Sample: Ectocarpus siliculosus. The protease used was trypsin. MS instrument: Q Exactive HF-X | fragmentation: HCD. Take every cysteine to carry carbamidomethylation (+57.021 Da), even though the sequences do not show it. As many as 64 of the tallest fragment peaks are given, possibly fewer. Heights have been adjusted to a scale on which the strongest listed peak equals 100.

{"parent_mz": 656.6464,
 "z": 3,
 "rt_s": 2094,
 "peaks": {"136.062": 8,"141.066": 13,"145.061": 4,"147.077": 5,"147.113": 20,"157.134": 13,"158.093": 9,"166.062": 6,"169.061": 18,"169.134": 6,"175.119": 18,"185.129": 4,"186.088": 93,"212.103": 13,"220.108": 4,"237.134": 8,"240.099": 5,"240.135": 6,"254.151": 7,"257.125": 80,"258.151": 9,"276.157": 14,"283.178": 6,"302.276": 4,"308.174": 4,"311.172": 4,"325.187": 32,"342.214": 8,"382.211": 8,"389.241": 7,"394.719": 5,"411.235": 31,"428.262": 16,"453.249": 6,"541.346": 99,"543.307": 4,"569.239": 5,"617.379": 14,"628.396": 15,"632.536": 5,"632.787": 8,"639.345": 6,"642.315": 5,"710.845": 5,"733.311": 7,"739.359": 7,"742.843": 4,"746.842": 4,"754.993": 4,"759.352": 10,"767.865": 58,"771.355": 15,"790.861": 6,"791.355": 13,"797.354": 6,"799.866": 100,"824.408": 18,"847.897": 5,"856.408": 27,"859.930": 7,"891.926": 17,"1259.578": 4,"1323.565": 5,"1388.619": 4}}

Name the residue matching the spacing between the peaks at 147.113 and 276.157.
They sit 129.044 apart, and that matches glutamate (E) (residue mass 129.043).

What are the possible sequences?
ANAIGGSNSNNM(ox)REFLEK
P(correct): 99%
Lower-ranked matches: none close

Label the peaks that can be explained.
y1 (147.113), y2 (276.157), y3 (389.241), y12²⁺ (742.843), y13²⁺ (771.355), y14²⁺ (799.866), y15²⁺ (856.408), y16²⁺ (891.926), b2 (186.088), b3 (257.125), y12-CH4SO²⁺ (710.845), y13-CH4SO²⁺ (739.359), y14-CH4SO²⁺ (767.865), y14-H2O²⁺ (790.861), y14-NH3²⁺ (791.355), y15-CH4SO²⁺ (824.408), y15-NH3²⁺ (847.897), y16-CH4SO²⁺ (859.930), b2-NH3 (169.061), b3-NH3 (240.099), a2 (158.093), int GS (145.061), int AI-CO (157.134), int AI (185.129)

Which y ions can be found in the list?
y1, y2, y3, y12, y13, y14, y15 and y16.

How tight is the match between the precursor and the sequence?
The error is +0.3 ppm, given a calculated m/z of 656.6462.

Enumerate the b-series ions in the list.
b2 and b3.